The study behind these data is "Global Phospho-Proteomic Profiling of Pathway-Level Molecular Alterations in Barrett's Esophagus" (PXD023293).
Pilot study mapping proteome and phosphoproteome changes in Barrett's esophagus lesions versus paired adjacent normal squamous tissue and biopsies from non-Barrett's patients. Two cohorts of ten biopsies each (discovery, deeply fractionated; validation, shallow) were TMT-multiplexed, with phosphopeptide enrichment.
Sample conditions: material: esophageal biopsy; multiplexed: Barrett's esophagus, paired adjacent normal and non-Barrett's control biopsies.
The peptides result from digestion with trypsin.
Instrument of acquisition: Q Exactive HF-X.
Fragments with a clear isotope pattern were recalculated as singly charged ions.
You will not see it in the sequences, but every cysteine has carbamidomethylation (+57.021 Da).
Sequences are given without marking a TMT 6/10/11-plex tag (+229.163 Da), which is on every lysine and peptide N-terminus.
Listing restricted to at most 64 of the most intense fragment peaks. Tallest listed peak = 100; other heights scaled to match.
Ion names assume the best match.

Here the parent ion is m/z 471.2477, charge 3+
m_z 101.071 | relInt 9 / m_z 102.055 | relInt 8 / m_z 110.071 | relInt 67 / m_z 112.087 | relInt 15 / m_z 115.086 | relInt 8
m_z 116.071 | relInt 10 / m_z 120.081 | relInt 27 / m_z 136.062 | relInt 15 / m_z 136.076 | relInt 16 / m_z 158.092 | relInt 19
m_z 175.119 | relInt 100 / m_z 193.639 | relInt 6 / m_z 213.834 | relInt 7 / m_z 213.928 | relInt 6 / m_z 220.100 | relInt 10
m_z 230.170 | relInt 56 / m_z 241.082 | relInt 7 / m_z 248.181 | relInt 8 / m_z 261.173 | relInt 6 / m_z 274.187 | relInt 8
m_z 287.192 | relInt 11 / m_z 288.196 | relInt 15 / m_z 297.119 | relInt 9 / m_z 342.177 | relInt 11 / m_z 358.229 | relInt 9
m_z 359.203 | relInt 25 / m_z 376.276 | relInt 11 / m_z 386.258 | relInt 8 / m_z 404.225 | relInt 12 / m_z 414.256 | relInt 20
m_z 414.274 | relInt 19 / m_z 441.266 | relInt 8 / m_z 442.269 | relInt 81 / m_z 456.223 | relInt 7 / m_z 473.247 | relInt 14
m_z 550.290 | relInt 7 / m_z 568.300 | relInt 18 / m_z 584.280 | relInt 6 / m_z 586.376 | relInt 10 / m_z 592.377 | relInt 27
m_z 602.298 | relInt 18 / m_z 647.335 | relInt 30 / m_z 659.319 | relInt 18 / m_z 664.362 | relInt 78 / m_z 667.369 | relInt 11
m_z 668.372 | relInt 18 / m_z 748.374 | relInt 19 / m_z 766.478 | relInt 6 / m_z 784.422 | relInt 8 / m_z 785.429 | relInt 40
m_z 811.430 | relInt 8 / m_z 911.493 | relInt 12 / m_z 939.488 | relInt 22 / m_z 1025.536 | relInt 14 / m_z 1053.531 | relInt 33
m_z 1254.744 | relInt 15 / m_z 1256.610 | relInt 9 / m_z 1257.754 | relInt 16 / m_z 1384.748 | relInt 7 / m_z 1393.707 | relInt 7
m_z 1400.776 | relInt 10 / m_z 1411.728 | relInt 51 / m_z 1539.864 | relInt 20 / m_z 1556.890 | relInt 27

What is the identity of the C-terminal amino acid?
That is arginine (R).

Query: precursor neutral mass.
Subtract 1.00728 from the m/z and multiply the result by 3: 1410.721 Da.

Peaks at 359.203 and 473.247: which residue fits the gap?
The interval measures 114.044 and matches asparagine (N), residue mass 114.043.

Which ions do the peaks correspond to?
y1 (175.12), y3 (359.20), y4 (473.25), y6 (748.37), b1++ (193.64), b3 (664.36), b4 (811.43), b5 (939.49), b6 (1053.53), y1-NH3 (158.09), y3-NH3 (342.18), y4-NH3 (456.22), y5-NH3 (584.28), b3-NH3 (647.34), a5 (911.49), a6 (1025.54), precursor (1411.73), imm(Q) (101.07), imm(R-NH3) (112.09), imm(F) (120.08), imm(Y) (136.08), cleaved tag (230.17)

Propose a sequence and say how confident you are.
1. RYDFQNPSR (firm, 99%)

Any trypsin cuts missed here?
After R1; 1 in total.